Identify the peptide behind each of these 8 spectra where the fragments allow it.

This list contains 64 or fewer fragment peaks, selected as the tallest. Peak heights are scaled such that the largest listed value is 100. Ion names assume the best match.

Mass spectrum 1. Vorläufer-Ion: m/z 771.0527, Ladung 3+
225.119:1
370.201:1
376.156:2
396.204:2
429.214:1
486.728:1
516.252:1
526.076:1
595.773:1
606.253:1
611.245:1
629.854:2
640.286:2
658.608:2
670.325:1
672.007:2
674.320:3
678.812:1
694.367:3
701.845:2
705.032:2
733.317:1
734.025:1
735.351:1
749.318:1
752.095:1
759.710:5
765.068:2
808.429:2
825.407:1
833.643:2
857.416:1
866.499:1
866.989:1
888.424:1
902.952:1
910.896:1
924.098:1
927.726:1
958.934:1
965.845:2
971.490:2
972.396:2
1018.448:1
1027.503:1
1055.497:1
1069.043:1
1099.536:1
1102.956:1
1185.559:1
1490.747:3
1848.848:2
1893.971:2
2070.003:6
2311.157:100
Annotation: 595.773 -> y9++, 902.952 -> y15++, 971.490 -> y16++, 2070.003 -> y18, 1099.536 -> y19++, 808.429 -> b8, 629.854 -> b12++, 694.367 -> b13++, 888.424 -> b16++, 1069.043 -> b19++, 396.204 -> b8-NH3++, 2311.157 -> parent
Likeliest peptide: LQGAHLTSILSHEEQMFVN[Deamidated]R - 0.65; else LQGAHLTSILSHEEQ[Deamidated]MFVNR - 0.20
The peaks do not settle the modification site.

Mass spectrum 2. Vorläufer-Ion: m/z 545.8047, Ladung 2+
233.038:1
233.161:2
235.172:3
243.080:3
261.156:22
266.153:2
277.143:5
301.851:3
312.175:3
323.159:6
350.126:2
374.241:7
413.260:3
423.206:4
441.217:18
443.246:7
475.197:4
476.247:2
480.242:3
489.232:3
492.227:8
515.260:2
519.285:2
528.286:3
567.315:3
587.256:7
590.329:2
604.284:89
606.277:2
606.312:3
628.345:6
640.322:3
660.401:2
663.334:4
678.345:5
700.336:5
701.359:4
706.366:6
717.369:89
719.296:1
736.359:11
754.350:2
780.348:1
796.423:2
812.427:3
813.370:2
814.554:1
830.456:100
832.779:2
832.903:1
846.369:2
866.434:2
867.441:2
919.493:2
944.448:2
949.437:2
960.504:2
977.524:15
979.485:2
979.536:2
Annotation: 312.175 -> y2, 441.217 -> y3, 604.284 -> y4, 717.369 -> y5, 830.456 -> y6, 977.524 -> y7, 261.156 -> b2, 374.241 -> b3, 423.206 -> y3-H2O, 587.256 -> y4-NH3, 700.336 -> y5-NH3, 812.427 -> y6-H2O, 960.504 -> y7-NH3, 233.161 -> a2
Likeliest peptide: LFLIYEHR - 0.99

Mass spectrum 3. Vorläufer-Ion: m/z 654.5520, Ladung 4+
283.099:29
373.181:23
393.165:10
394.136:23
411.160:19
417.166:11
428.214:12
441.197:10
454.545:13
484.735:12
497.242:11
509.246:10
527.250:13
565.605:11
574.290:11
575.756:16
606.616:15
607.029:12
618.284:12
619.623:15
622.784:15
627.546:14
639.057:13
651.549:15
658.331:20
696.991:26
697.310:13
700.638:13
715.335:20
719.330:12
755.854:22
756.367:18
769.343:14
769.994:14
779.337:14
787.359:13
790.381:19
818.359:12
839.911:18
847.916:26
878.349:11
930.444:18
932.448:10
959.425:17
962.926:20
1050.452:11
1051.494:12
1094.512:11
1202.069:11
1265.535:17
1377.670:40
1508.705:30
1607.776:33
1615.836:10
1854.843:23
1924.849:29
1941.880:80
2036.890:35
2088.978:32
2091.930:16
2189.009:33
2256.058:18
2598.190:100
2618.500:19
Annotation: 790.381 -> y6, 1377.670 -> y11, 1508.705 -> y12, 1607.776 -> y13, 847.916 -> y14++, 565.605 -> y14+++, 1854.843 -> y15, 1941.880 -> y16, 2088.978 -> y17, 696.991 -> y17+++, 1094.512 -> y18++, 527.250 -> b5, 658.331 -> y5-H2O, 1924.849 -> y16-NH3, 962.926 -> y16-NH3++, 411.160 -> b4-NH3, 509.246 -> b5-H2O, 779.337 -> b14-H2O++
Likeliest peptide: QQGNVFSC[Carbamidomethyl]SVMHEALHNHYTQK - 0.90

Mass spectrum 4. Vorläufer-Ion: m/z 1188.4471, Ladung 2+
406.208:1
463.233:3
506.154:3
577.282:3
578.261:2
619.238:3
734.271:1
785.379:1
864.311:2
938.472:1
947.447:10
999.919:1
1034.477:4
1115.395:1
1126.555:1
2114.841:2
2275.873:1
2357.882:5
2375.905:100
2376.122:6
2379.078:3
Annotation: 2114.841 -> y18, 506.154 -> b4, 619.238 -> b5, 734.271 -> b6, 1115.395 -> b19++
Likeliest peptide: TC[Carbamidomethyl]Q[Deamidated]DIDEC[Carbamidomethyl]ADSEAC[Carbamidomethyl]GEARC[Carbamidomethyl]K - 0.85

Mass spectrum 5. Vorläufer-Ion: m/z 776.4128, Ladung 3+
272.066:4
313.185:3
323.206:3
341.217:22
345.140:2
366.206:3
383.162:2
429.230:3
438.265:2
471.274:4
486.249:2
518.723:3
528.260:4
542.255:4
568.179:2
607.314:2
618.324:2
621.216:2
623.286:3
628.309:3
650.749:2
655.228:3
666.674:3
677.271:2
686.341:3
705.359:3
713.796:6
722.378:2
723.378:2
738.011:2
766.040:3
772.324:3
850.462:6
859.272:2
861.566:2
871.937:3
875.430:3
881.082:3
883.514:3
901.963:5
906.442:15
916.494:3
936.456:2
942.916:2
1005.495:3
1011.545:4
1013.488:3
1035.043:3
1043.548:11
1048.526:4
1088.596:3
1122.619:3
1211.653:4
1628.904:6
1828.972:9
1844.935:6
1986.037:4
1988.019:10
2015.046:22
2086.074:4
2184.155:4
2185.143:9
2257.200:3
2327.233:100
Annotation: no ion series assigned
Likeliest peptide: unidentified

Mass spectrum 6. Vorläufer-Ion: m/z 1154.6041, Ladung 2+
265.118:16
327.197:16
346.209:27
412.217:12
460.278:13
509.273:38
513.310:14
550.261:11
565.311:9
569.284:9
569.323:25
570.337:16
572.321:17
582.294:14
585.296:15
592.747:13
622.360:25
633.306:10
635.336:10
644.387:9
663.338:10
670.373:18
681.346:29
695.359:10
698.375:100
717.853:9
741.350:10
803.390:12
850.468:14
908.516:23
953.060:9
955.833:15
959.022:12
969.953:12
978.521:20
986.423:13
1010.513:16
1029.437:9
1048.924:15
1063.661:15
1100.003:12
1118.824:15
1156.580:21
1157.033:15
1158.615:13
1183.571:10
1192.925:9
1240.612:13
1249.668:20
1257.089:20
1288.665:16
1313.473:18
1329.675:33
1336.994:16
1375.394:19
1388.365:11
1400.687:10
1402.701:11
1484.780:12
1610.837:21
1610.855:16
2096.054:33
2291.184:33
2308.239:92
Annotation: 346.209 -> y3, 509.273 -> y4, 622.360 -> y5, 850.468 -> y7, 978.521 -> y8, 1329.675 -> y11, 1400.687 -> y12, 1610.837 -> y14, 2096.054 -> y18, 327.197 -> b3, 569.323 -> b5, 698.375 -> b6, 908.516 -> b8, 681.346 -> b6-NH3, 670.373 -> a6
Likeliest peptide: LVNLEEPLASTYQDILYQAK - 0.99

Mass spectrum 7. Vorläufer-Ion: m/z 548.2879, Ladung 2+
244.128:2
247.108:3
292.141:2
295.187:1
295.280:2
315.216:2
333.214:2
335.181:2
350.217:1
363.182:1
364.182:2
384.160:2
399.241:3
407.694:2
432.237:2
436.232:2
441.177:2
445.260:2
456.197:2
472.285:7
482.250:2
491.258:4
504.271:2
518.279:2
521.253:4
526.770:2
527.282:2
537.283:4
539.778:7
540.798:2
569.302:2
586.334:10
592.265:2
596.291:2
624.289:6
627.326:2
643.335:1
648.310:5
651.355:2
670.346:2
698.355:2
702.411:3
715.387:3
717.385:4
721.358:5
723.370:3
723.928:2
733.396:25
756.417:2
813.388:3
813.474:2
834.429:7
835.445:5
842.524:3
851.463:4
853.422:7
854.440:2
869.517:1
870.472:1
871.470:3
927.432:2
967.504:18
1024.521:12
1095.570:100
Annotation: 472.285 -> y4, 586.334 -> y5, 733.396 -> y6, 870.472 -> y7, 967.504 -> y8, 1024.521 -> y9, 363.182 -> b4, 624.289 -> b6, 834.429 -> b8, 569.302 -> y5-NH3, 715.387 -> y6-H2O, 853.422 -> y7-NH3, 335.181 -> a4, 596.291 -> a6, 539.778 -> parent-NH3++, 1095.570 -> parent, 292.141 -> int(GPH)
Likeliest peptide: AGPHFNPLSR - 0.99

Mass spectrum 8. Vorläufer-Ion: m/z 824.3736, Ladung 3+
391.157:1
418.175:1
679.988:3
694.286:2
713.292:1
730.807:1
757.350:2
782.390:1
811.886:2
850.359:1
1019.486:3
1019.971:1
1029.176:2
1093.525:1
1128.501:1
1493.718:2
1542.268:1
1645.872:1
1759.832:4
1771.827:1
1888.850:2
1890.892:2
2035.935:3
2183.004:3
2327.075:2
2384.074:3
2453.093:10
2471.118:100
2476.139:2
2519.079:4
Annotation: 1493.718 -> y12, 811.886 -> y13++, 1759.832 -> y14, 1888.850 -> y15, 2035.935 -> y16, 2183.004 -> y17, 757.350 -> y18+++, 2327.075 -> y19, 2384.074 -> y20, 418.175 -> b5-H2O, 694.286 -> b7-H2O, 2471.118 -> parent
Likeliest peptide: SGGSFFEHEGRPLC[Carbamidomethyl]ENHFHAR - 0.90

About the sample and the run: Sample source (organism): Homo sapiens. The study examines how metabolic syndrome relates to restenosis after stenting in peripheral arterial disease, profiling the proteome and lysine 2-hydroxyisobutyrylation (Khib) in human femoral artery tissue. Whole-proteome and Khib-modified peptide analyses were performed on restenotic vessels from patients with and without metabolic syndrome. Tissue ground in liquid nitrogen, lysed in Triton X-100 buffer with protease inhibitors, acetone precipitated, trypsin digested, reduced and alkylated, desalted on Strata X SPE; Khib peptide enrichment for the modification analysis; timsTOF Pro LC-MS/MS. Digestion: trypsin. MS/MS acquired on timsTOF Pro. Fragment peaks have been charge-reduced to 1+ wherever their charge could be determined.